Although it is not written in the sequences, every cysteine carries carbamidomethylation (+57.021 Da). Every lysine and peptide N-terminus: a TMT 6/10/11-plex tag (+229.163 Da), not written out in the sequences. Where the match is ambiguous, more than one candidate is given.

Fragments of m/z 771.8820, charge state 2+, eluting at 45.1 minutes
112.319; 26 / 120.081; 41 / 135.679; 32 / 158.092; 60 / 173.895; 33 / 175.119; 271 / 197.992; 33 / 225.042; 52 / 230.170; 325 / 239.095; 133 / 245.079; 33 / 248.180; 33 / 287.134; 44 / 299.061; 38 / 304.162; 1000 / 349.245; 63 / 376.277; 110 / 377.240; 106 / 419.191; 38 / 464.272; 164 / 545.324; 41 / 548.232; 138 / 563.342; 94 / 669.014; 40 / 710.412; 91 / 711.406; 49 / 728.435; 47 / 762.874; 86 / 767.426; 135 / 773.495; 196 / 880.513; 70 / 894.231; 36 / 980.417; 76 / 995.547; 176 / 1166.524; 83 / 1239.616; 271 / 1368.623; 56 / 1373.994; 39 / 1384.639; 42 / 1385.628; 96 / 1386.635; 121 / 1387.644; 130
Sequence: FSVFGIDEDER - 99%
Molecular formula: C66[13C]4H104N15[15N]O23
Monoisotopic mass: 1541.7565 Da
Cleavages seen: 10 of 10
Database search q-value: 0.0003
From protein: Synaptotagmin-12 (Syt12, Q920N7)
Organism: Mus musculus
Observed mass: 1541.749 Da
Residues whose order the peaks leave open: none
What each peak is: 304.162 y2, 230.170 intact tag, 175.119 y1, 1239.616 b9, 995.547 b7, 464.272 b2, 548.232 y4, 767.426 b5, 377.240 b1, 563.342 b3, 710.412 b4, 762.874 p-H2O^2, 1166.524 y10, 980.417 y8, 880.513 b6, 349.245 a1, 158.092 y1-NH3, 287.134 y2-NH3, 545.324 b3-H2O, 120.081 Imm-F, 419.191 y3, 245.079 DE internal

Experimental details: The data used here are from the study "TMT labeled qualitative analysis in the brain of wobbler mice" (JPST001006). The sample was prepared from Mus musculus. Sample conditions: material: brain; tmt mix: wobbler and wild type; fraction: 12. The digest was prepared with trypsin. Spectrometer: Q Exactive.